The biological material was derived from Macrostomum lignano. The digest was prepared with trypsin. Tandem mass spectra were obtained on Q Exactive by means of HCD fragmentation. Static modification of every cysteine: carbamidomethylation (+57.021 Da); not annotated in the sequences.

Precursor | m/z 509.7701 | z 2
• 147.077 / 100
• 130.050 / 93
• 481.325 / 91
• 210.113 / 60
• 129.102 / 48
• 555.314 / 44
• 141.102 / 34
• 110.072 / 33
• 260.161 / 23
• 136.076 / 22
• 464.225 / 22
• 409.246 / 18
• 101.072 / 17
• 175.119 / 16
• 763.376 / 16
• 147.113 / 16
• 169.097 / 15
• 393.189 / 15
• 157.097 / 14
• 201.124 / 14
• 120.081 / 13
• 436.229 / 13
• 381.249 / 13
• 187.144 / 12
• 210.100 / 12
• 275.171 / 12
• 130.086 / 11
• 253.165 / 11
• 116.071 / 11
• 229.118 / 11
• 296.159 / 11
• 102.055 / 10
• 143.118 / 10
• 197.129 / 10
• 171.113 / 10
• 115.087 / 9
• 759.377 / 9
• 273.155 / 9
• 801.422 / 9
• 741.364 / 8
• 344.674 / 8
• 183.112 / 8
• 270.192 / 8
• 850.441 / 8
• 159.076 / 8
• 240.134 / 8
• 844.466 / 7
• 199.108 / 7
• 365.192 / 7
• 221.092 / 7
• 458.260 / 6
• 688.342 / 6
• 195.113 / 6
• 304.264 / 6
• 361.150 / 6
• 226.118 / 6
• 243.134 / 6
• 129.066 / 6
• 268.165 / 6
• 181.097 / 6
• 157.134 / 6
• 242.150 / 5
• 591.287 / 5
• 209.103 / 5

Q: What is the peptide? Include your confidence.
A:
- APSAHPPTLQ [0.98]

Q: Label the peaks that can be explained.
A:
y1: 147.077
y2: 260.161
y4: 458.260
y5: 555.314
y8: 850.441
b2: 169.097
b5: 464.225
b8: 759.377
y1-H2O: 129.066
y1-NH3: 130.050
y2-H2O: 242.150
y2-NH3: 243.134
b8-H2O: 741.364
a2: 141.102
a5: 436.229
PPT internal: 296.159
PSAH internal: 393.189
PPTL internal: 409.246
Q immonium: 101.072
H immonium: 110.072

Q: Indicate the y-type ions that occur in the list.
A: y1, y2, y4, y5 and y8.

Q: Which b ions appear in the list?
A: b2, b5 and b8.